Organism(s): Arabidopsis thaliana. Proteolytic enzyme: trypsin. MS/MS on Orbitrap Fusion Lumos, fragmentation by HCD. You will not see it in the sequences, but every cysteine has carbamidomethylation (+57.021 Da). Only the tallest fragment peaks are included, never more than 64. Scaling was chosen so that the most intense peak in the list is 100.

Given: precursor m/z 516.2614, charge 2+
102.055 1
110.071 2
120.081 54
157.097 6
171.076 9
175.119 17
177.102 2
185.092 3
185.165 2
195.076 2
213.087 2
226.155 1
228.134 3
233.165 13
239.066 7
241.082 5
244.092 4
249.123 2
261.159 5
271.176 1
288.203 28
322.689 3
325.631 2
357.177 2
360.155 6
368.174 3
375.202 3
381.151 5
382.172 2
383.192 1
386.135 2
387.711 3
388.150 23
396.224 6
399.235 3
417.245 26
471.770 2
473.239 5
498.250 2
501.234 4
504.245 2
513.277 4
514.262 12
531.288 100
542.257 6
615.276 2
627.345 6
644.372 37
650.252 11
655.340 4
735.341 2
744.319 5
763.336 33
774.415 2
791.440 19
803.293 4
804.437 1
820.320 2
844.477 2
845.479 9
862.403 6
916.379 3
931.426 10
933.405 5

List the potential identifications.
[Gln->pyro-Glu]-QEFLNEIR
Probability: 0.99

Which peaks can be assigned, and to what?
102.06 -> Imm-E | 120.08 -> Imm-F | 175.12 -> y1 | 213.09 -> a2 | 228.13 -> int LN | 233.17 -> int FL-28 | 241.08 -> b2 | 244.09 -> int NE | 261.16 -> int FL | 271.18 -> y2-17 | 288.20 -> y2 | 322.69 -> y5^2 | 357.18 -> int LNE | 360.16 -> a3 | 375.20 -> int FLN | 387.71 -> y6-17^2 | 388.15 -> b3 | 396.22 -> y6^2 | 399.24 -> y3-18 | 417.25 -> y3 | 473.24 -> a4 | 501.23 -> b4 | 504.25 -> int EFLN | 513.28 -> y4-18 | 514.26 -> y4-17 | 531.29 -> y4 | 615.28 -> b5 | 627.35 -> y5-17 | 644.37 -> y5 | 744.32 -> b6 | 774.42 -> y6-17 | 791.44 -> y6

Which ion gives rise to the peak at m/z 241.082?
m/z 241.082, ion b2, the first 2 residues (QE), charge 1+.

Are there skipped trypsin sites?
The peptide contains none.

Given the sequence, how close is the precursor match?
The calculated value is m/z 516.2615, and the resulting error is -0.1 ppm.

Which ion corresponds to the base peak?
That's y4 at m/z 531.288, in other words the last 4 residues (NEIR), charge 1+.